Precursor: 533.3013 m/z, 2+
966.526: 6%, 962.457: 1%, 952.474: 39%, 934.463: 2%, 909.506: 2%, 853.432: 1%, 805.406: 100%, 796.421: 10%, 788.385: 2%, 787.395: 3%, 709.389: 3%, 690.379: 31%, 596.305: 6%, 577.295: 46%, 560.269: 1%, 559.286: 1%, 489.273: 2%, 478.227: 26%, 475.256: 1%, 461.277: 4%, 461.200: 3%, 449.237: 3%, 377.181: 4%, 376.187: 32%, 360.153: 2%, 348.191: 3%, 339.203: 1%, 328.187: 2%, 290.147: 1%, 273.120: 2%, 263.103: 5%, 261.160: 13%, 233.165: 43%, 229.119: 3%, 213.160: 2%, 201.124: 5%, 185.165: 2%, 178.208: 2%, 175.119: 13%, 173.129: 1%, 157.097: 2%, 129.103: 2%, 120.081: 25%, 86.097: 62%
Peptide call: VIYIN[Deamidated]N[Deamidated]SIK
Conf.: fairly high, 90%
Modifications: deamidation on N5 and deamidation on N6
Calculated mass: 1064.5754 Da
Precursor mass error: +11.9 ppm
Share of listed intensity explained: 30%
Bonds covered: 4 of 8
Order not shown by the fragments: N5-K9
Ion assignments:
577.295: y_5
690.379: y_6
853.432: y_7
966.526: y_8
213.160: b_2
129.103: y_1-H2O
559.286: y_5-H2O
560.269: y_5-NH3
475.256: y_8-NH3^2+
788.385: b_7-H2O
185.165: a_2
86.097: Imm-L/I

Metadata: Species sampled: Borreliella burgdorferi. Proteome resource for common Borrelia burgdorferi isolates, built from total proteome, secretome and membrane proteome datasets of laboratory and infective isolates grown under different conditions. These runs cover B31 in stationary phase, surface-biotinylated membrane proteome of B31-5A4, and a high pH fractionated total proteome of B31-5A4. Conditions of this sample: run type: fraction series; strain: B31-5A4; extract: total proteome, high pH reversed-phase fractionation; fraction: fraction 14.